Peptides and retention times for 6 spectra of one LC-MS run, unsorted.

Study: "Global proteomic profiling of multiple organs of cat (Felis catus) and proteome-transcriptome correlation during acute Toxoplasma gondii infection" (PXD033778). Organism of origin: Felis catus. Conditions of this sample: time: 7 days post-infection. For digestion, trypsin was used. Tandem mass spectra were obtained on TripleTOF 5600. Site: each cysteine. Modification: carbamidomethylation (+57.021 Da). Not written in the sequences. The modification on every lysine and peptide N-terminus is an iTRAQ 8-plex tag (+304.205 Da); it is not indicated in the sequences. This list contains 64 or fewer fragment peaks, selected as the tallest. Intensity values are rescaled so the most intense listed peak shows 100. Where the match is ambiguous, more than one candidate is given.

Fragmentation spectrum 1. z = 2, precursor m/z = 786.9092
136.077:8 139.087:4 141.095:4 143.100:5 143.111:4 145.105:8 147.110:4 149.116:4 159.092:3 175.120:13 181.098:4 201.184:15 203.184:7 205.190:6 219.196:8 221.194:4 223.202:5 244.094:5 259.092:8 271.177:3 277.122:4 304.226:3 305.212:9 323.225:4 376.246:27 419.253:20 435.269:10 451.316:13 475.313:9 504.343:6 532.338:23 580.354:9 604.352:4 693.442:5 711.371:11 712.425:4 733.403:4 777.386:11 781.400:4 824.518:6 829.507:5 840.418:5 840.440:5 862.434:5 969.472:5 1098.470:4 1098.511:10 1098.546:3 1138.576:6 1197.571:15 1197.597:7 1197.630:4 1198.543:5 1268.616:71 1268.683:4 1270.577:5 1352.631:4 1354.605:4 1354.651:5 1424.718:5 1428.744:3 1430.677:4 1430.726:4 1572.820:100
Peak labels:
y1 +R: 175.120
y3 +FL: 435.269
y5 +FE: 711.371
y6 +E: 840.418
y7 +E: 969.472
y8 +E: 1098.511
y9 +V: 1197.571
b1 +A: 376.246
b2 +V: 475.313
b3 +E: 604.352
b4 +E: 733.403
b5 +E: 862.434
b7 +FE: 1138.576
y2-NH3: 271.177
precursor: 1572.820
whole tag: 305.212
Plausible peptides:
* AVEEEFEFLR | secure
tR = 42.2 min

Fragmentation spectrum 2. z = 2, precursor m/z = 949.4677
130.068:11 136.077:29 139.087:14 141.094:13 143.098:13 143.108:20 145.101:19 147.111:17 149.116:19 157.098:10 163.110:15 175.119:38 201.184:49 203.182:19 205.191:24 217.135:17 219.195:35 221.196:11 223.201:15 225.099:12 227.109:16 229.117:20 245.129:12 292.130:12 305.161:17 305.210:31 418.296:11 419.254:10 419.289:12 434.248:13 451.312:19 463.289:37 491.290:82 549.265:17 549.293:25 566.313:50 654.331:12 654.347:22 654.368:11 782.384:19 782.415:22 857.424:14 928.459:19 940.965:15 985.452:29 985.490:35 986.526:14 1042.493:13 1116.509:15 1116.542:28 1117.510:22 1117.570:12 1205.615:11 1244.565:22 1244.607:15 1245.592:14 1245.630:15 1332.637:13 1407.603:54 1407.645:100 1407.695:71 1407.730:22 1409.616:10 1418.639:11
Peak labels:
y1 +R: 175.119
y4 +PFF: 566.313
y6 +YQ: 857.424
y7 +A: 928.459
y8 +G: 985.490
y9 +M: 1116.542
y10 +Q: 1244.607
y11 +Y: 1407.645
b1 +W: 491.290
b2 +Y: 654.347
b3 +Q: 782.415
b8: 1332.637
y2-NH3: 305.161
a1: 463.289
precursor-NH3²⁺: 940.965
GAY internal: 292.130
immonium Y: 136.077
whole tag: 305.210
Plausible peptides:
* WYQMGAYQPFFR | secure
tR = 47.6 min

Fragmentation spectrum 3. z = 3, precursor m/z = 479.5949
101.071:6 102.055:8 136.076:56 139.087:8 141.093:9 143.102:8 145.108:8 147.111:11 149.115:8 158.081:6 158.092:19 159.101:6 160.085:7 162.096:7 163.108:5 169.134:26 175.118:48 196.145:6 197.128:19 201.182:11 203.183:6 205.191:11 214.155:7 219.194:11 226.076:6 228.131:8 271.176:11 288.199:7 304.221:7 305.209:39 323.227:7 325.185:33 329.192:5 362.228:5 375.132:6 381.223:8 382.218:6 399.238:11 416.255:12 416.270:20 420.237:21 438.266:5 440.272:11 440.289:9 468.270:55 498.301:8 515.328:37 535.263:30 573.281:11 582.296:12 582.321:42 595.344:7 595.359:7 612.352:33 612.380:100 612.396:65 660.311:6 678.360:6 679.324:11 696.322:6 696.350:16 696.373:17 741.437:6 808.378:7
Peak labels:
y1 +R: 175.118
y2 +I: 288.199
y3 +Q: 416.255
y4 +V: 515.328
y5 +P: 612.380
y6 +E: 741.437
b1 +Y: 468.270
b2 +N: 582.321
b3 +N: 696.373
y1-NH3: 158.092
y2-NH3: 271.176
y3-NH3: 399.238
y4-NH3: 498.301
y5-NH3: 595.359
b3-H2O: 678.360
b3-NH3: 679.324
b4-NH3: 808.378
a1: 440.289
PV-CO internal: 169.134
PV internal: 197.128
VQ internal: 228.131
PVQ internal: 325.185
PVQI internal: 438.266
immonium Q: 101.071
immonium E: 102.055
immonium Y: 136.076
whole tag: 305.209
Plausible peptides:
* YNNEPVQIR | secure
tR = 21.8 min

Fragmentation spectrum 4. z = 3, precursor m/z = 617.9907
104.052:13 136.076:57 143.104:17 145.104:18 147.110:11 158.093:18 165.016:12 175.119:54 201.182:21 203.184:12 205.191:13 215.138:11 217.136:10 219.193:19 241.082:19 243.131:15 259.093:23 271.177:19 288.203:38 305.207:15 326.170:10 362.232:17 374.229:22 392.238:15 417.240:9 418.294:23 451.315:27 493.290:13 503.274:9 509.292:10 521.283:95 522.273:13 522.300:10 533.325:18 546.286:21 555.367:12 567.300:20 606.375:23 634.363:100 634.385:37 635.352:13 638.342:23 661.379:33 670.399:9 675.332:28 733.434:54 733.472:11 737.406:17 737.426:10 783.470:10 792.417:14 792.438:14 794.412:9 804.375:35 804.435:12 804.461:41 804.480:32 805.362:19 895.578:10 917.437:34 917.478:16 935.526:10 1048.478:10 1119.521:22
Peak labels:
y1 +R: 175.119
y2 +L: 288.203
y3 +E: 417.240
y4 +E: 546.286
y5 +E: 675.332
y6 +E: 804.375
y7 +L: 917.437
y8 +M: 1048.478
y9 +A: 1119.521
b1 +S: 392.238
b2 +E: 521.283
b3 +L: 634.363
b4 +V: 733.434
b5 +A: 804.480
b6 +M: 935.526
y1-NH3: 158.093
y2-NH3: 271.177
b2-H2O: 503.274
a2: 493.290
a3: 606.375
EL-CO internal: 215.138
EE-H2O internal: 241.082
EL internal: 243.131
EE internal: 259.093
immonium M: 104.052
Plausible peptides:
* SELVAMLEEEELR | secure
tR = 48.4 min

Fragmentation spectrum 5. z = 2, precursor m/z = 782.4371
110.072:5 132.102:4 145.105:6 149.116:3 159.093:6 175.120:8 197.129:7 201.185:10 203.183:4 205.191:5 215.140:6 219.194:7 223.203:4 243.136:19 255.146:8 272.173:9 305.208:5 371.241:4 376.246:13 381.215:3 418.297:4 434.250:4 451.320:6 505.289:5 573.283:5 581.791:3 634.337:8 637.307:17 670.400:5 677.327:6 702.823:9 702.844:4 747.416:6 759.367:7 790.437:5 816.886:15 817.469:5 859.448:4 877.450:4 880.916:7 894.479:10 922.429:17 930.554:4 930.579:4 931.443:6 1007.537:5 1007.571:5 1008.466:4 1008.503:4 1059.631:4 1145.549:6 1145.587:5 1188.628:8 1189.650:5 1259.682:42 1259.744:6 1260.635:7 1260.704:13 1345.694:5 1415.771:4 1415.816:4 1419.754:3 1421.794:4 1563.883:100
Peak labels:
y1 +R: 175.120
y2 +P: 272.173
y3 +V: 371.241
y5 +LW: 670.400
y6 +F: 817.469
y7 +L: 930.554
y9 +EE: 1188.628
b1 +A: 376.246
b2 +E: 505.289
b3 +E: 634.337
b4 +L: 747.416
b5 +F: 894.479
b6 +L: 1007.571
y2-NH3: 255.146
precursor: 1563.883
immonium W: 159.093
Plausible peptides:
* AEELFLWVPR | secure
tR = 51.1 min

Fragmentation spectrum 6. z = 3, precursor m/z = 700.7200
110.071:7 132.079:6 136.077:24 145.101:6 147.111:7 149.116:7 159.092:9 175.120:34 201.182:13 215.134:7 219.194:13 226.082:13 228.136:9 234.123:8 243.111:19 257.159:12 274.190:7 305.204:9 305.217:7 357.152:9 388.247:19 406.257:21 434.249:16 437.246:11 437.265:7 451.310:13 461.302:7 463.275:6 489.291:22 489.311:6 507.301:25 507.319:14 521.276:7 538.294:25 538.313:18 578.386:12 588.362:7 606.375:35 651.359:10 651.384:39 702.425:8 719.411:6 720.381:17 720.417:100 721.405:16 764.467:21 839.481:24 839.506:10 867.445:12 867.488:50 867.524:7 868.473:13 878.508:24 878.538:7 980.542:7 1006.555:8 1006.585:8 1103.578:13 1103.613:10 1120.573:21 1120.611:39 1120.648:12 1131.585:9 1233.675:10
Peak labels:
y1 +R: 175.120
y2 +V: 274.190
y3 +Y: 437.246
y4 +T: 538.294
y5 +L: 651.384
y6 +L: 764.467
y7 +N: 878.508
y8 +Q: 1006.555
y9 +N: 1120.611
y10 +I: 1233.675
b1 +T: 406.257
b2 +T: 507.301
b3 +V: 606.375
b4 +N: 720.417
b5 +F: 867.488
y2-NH3: 257.159
y4-NH3: 521.276
y9-NH3: 1103.578
b2-H2O: 489.291
b3-H2O: 588.362
a3: 578.386
IN internal: 228.136
NQN internal: 357.152
immonium Y: 136.077
Plausible peptides:
* TTVNFINQNLLTYVR | probable
tR = 47.8 min